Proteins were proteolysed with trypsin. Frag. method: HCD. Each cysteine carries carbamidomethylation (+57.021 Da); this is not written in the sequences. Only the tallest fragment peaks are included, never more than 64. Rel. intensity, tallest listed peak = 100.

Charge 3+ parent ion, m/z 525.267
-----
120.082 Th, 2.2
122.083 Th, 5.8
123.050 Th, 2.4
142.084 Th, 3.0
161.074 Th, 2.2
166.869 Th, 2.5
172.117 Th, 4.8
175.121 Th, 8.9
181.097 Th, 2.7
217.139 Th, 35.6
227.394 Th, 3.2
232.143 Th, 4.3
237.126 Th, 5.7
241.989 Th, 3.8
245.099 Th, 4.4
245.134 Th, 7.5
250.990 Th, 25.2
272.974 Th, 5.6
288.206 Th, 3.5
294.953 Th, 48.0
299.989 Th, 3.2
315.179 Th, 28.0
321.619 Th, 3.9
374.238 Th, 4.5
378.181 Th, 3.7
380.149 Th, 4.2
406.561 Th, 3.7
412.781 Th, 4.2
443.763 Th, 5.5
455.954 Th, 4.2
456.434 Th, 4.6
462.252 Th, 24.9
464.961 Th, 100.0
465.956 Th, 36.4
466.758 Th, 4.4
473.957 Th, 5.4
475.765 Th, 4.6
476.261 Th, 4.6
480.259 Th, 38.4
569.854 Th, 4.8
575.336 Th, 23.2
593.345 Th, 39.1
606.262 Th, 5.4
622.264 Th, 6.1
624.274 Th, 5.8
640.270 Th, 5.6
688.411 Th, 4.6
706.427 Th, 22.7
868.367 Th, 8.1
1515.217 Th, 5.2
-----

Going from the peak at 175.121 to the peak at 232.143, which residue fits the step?
They sit 57.022 apart, and that matches glycine (G) (residue mass 57.021).

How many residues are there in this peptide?
Number of residues: 13.

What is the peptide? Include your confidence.
MLTYDPM[Oxidation]LLFTGR (prob. 99%)

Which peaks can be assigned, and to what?
- 120.08: immonium F
- 175.12: y1
- 217.14: a2
- 232.14: y2
- 245.10: internal PM[Oxidation]
- 245.13: b2
- 315.18: y3-H2O
- 380.15: internal TYD
- 443.76: y8-CH4SO²⁺
- 462.25: y4-H2O
- 466.76: y8-H2O²⁺
- 475.77: y8²⁺
- 480.26: y4
- 575.34: y5-H2O
- 593.35: y5
- 606.26: b5-H2O
- 624.27: b5
- 706.43: y6
- 868.37: b7

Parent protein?
All-trans-retinol dehydrogenase [NAD(+)] ADH7 (ADH7, P40394), residues 312 to 324.

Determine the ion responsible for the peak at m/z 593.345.
Ion: y5. m/z: 593.345. Corresponds to the last 5 residues (LFTGR), charge 1+.